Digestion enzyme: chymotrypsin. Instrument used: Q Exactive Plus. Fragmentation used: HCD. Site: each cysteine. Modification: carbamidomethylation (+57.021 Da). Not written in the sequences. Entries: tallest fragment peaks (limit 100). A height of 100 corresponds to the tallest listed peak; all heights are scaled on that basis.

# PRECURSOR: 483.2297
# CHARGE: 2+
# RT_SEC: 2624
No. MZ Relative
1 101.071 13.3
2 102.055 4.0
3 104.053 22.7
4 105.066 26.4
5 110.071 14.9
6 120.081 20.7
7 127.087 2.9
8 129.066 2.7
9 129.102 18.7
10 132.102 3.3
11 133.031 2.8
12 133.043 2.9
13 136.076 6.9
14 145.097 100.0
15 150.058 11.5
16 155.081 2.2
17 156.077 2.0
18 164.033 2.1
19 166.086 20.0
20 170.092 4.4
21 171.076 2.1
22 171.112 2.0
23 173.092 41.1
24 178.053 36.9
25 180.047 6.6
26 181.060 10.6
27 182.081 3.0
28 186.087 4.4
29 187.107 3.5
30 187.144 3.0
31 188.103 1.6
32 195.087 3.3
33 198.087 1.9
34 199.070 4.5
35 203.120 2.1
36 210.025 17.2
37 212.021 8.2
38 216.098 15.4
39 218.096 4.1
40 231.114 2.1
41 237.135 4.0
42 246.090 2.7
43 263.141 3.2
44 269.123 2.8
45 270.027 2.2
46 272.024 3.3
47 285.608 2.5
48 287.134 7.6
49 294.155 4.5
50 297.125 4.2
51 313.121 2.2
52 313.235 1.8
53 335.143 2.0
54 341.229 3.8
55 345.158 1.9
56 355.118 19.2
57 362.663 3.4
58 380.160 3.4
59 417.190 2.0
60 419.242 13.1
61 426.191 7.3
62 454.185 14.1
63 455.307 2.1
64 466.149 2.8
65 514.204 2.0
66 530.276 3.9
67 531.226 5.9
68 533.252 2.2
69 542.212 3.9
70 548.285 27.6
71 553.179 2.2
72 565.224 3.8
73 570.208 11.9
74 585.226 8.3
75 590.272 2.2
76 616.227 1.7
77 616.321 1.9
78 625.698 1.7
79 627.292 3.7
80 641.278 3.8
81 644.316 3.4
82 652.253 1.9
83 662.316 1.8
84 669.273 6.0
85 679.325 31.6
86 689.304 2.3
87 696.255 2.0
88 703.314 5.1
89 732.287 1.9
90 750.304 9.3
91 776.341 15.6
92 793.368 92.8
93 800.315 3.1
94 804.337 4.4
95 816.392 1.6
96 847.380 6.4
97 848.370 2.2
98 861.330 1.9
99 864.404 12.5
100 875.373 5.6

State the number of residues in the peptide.
Residue count: 8.

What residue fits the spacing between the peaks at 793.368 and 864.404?
The spacing of 71.036 matches alanine (A), whose residue mass is 71.037.

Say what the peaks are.
y1+ 150.058
y2+ 263.141
y3+ 419.242
y4+ 548.285
y5+ 679.325
y6+ 793.368
y7+ 864.404
b2+ 173.092
b3+ 287.134
b6+ 703.314
y4-H2O+ 530.276
y6-NH3+ 776.341
y7-NH3+ 847.380
b2-H2O+ 155.081
b3-H2O+ 269.123
a2+ 145.097
int. AN 186.087
int. NM-CO 218.096
int. NM 246.090
int. MER 417.190
Imm-E 102.055
Imm-M 104.053

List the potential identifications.
#1 TANMERIM | 99%

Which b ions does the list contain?
b2, b3 and b6.

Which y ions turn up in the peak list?
y1, y2, y3, y4, y5, y6 and y7.

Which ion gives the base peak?
m/z 145.097, ion a2+, the first 2 residues (TA), charge 1+, minus CO.